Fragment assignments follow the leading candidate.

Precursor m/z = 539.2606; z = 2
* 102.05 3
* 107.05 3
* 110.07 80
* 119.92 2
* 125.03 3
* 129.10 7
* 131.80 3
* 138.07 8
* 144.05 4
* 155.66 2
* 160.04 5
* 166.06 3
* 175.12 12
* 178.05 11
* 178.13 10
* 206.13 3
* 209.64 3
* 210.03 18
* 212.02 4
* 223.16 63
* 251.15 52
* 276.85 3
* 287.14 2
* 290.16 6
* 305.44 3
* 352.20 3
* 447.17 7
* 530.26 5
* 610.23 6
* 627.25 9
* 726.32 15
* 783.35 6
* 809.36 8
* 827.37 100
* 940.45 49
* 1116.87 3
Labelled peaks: 102.05 is Imm-E | 110.07 is Imm-H | 175.12 is y1 | 223.16 is a2 | 251.15 is b2 | 287.14 is y2-NH3 | 352.20 is b3 | 447.17 is y3-NH3 | 530.26 is precursor-H2O²⁺ | 610.23 is y4-NH3 | 627.25 is y4 | 726.32 is y5 | 809.36 is y6-H2O | 827.37 is y6 | 940.45 is y7
Best match: HLTVYC[+57.0215]ER
Certainty: 0.99
Calculated mass: 1076.5073 Da
Precursor mass error: -0.6 ppm
Bond coverage: 5 of 7
Precursor neutral mass: 1076.507 Da
Stretches of unproven order: Y5-E7

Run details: The protease here was trypsin. Mass spectrometer: Q Exactive. Fragmentation method: HCD.